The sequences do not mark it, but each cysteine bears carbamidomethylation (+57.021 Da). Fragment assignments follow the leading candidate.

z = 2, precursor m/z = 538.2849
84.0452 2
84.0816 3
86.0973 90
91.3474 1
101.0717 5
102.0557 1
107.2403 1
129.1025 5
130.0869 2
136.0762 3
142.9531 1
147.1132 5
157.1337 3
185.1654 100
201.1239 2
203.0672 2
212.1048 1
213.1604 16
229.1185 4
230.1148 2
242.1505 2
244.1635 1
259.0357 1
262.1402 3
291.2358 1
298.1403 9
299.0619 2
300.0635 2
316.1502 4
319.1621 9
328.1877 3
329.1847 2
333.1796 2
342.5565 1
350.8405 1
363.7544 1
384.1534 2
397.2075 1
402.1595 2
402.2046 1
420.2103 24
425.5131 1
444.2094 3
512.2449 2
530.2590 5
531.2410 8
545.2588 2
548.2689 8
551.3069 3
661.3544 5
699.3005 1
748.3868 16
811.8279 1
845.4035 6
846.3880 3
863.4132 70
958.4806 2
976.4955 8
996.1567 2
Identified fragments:
mz,ion
147.1132,y1
262.1402,y2
319.1621,y3
420.2103,y4
548.2689,y5
661.3544,y6
748.3868,y7
863.4132,y8
976.4955,y9
213.1604,b2
328.1877,b3
129.1025,y1-H2O
130.0869,y1-NH3
530.2590,y5-H2O
531.2410,y5-NH3
845.4035,y8-H2O
846.3880,y8-NH3
958.4806,y9-H2O
397.2075,b4-H2O
185.1654,a2
201.1239,internal SL
203.0672,internal DS
212.1048,internal QT-H2O
229.1185,internal ID
230.1148,internal QT
242.1505,internal LQ
298.1403,internal IDS-H2O
316.1502,internal IDS
329.1847,internal SLQ
444.2094,internal DSLQ
84.0452,Q-NH3 immonium
84.0816,K-NH3 immonium
86.0973,L/I immonium
101.0717,Q immonium
Candidate: VIDSLQTGDK
Estimated confidence: 99%
Molecular formula: C45H78N12O18
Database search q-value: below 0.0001
From protein: Thioredoxin domain-containing protein (FUG_LOCUS343290, A0A4E9EDH4)
Protein positions: 202-211
Measured neutral mass: 1074.555 Da
Residues the ladder does not order: none

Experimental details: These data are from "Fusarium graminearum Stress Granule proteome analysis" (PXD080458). Species of origin: Fusarium graminearum. Sample details: extract: stress granule-enriched fraction. The proteins were cleaved with trypsin. The data come from Q Exactive.